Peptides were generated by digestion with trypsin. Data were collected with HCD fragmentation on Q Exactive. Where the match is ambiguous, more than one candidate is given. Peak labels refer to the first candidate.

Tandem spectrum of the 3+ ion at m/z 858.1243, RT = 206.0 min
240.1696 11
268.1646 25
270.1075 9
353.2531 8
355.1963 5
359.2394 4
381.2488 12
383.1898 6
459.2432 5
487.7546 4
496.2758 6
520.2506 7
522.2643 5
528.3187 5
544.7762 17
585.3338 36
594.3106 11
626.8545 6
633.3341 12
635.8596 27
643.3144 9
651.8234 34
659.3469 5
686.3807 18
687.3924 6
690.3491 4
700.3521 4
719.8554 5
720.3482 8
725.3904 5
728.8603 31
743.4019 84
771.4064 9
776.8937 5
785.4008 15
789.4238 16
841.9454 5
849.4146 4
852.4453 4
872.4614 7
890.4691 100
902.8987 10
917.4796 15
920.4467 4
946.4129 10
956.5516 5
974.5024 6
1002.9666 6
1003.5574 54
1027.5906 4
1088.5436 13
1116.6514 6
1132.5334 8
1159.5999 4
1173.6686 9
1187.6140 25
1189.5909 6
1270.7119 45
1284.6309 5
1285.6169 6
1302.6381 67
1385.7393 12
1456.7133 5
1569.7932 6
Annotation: 359.2394 y(3) +AIR, 585.3338 y(5) +PE, 686.3807 y(6) +T, 743.4019 y(7) +G, 890.4691 y(8) +F, 1003.5574 y(9) +L, 1173.6686 y(11) +GL, 1270.7119 y(12) +P, 635.8596 y(12) 2+, 1385.7393 y(13) +D, 520.2506 b(4), 633.3341 b(5) +I, 690.3491 b(6) +G, 789.4238 b(7) +V, 917.4796 b(8) +Q, 459.2432 b(8) 2+, 974.5024 b(9) +G, 487.7546 b(9) 2+, 1088.5436 b(10) +N, 544.7762 b(10) 2+, 1187.6140 b(11) +V, 594.3106 b(11) 2+, 1302.6381 b(12) +D, 651.8234 b(12) 2+, 700.3521 b(13) 2+ +P, 1456.7133 b(14) +G, 728.8603 b(14) 2+, 1569.7932 b(15) +L, 785.4008 b(15) 2+, 841.9454 b(16) 2+ +L, 725.3904 y(7)-H2O, 872.4614 y(8)-H2O, 626.8545 y(12)-H2O 2+, 771.4064 b(7)-H2O, 1284.6309 b(12)-H2O, 1285.6169 b(12)-NH3, 643.3144 b(12)-NH3 2+, 719.8554 b(14)-H2O 2+, 720.3482 b(14)-NH3 2+, 776.8937 b(15)-NH3 2+, 852.4453 prec-NH3 3+, 268.1646 int(PGL), 270.1075 int(DPG), 381.2488 int(PGLL), 383.1898 int(DPGL), 528.3187 int(PGLLF)
Likeliest peptide: LPDH(+57.02)IGVQGNVDPGLLFGTPEAIR
Chance of being right: 20%
Other contenders: LPD(+57.02)HIGVQGNVDPGLLFGTPEAIR (confidence 10%); (+57.02)-LPDHIGVQGNVDPGLLFGTPEAIR (confidence 10%); anything else (confidence 60%)
These differ only in where the modification sits.
Observed mass: 2571.351 Da